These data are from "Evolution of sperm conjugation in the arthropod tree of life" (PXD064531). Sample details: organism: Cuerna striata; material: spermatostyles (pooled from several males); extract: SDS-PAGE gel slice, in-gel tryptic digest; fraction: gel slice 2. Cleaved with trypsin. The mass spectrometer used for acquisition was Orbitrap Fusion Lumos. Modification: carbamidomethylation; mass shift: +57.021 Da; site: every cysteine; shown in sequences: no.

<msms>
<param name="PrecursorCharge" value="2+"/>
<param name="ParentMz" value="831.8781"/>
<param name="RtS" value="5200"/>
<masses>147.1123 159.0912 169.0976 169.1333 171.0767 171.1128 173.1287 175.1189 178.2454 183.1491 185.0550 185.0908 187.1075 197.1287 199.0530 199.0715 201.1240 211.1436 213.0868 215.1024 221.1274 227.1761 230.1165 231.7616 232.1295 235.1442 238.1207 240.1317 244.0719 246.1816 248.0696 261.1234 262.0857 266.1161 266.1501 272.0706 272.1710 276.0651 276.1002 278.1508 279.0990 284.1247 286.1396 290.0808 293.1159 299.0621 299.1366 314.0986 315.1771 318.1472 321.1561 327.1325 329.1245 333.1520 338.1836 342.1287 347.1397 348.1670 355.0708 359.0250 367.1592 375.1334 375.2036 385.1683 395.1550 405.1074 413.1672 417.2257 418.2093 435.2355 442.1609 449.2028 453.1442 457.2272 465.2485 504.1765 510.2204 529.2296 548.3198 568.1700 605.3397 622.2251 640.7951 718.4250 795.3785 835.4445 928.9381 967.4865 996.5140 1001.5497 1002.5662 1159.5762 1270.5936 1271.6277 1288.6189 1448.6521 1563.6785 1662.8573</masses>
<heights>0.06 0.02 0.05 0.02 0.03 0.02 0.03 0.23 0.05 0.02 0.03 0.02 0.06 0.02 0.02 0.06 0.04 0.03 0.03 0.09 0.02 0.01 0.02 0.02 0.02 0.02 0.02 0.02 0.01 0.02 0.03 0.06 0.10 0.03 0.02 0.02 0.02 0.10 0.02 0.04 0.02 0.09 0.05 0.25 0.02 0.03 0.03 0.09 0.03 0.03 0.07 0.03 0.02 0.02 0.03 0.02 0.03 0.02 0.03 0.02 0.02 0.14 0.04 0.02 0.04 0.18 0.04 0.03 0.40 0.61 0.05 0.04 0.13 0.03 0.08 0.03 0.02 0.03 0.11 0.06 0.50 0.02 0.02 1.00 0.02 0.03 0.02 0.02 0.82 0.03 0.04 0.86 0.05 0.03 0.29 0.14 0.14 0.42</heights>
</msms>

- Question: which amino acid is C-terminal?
  Residue: arginine (R).

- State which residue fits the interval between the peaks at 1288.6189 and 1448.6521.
  The spacing of 160.0332 matches cysteine (C) with carbamidomethylation, whose residue mass is 160.0306.

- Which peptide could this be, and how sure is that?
  VDCEYYDLGLPYR
Reliability: near certain

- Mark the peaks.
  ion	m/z
y6+	718.43
y9+	1159.58
y8+	996.51
y3+	435.24
y5+	605.34
y3-NH3+	418.21
y10+	1288.62
internal CE	290.08
y1+	175.12
internal DCE	405.11
y12+	1563.68
y11+	1448.65
b3+	375.13
internal CEY	453.14
y4+	548.32
internal DC	276.07
internal CE-CO	262.09
b2+	215.10
y2-NH3+	321.16
internal PY	261.12
internal DCEY	568.17
a2+	187.11
internal YYD	442.16
internal DLG	286.14
internal YDLG	449.20
y7++	417.23
internal DC-CO	248.07
internal LP	211.14
b4+	504.18
internal YY	327.13
internal YY-CO	299.14
y2+	338.18
a3+	347.14
internal YD	279.10
internal LG	171.11
internal EY	293.12
internal LP-CO	183.15
internal CE-H2O	272.07